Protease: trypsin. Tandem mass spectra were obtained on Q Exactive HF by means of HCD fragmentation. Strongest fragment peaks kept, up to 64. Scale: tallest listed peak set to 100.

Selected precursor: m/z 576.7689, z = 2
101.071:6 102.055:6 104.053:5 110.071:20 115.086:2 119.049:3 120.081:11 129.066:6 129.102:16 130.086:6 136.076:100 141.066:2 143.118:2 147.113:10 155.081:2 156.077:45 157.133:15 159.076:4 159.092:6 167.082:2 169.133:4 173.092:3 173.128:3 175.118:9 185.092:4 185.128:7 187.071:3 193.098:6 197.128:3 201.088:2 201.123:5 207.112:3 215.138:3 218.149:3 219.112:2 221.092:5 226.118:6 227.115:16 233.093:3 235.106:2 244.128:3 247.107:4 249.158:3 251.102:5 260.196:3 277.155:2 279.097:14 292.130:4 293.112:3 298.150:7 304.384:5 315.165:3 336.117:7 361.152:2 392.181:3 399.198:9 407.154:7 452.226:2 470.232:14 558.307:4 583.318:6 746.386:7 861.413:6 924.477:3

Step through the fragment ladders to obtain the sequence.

Precursor (2+) at m/z 576.7689: neutral mass 1151.523 Da.

We read the y series from the C-terminus, starting from water plus a proton (19.018):
y1 156.077: +137.059 = H
y2 227.115: +71.038 = A
y3 298.150: +71.035 = A
y4 399.198: +101.048 = T
y5 470.232: +71.034 = A
y6 583.318: +113.086 = L/I
y7 746.386: +163.068 = Y
y8 861.413: +115.027 = D
Going from the last y ion to the whole peptide (MH+): 291.12 = perhaps Q + Y (order unknown)

The b-ion series, read from the N-terminus, with a start of 1.007 (one proton):
b ion 129.066: +128.059 = perhaps Q, or A + G (order unknown)
b ion 292.130: +163.064 = Y
b ion 407.154: +115.024 = D

Reading, N- to C-terminus: [128.059]YDYLATAAH (unresolved stretches are given as masses). Each L may be isoleucine.

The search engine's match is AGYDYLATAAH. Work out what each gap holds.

128.059 = AG (calculated 128.059)
The whole peptide comes to 1151.525 Da, against 1151.523 measured.

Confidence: high, 99%
Ion assignments: {"136.076": "immonium Y", "156.077": "y1", "110.071": "immonium H", "227.115": "y2", "157.133": "int LA-28", "470.232": "y5", "279.097": "int YD", "399.198": "y4", "336.117": "int GYD", "298.150": "y3", "407.154": "b4", "746.386": "y7", "185.128": "int LA", "583.318": "y6", "101.071": "a2", "861.413": "y8", "193.098": "int GY-28", "226.118": "int ATA-18", "129.066": "b2", "251.102": "int YD-28", "221.092": "int GY", "292.130": "b3", "249.158": "int YL-28", "244.128": "int ATA", "173.092": "int AT", "392.181": "int DYL", "315.165": "int ATAA", "452.226": "y5-18", "277.155": "int YL", "155.081": "int AT-18"}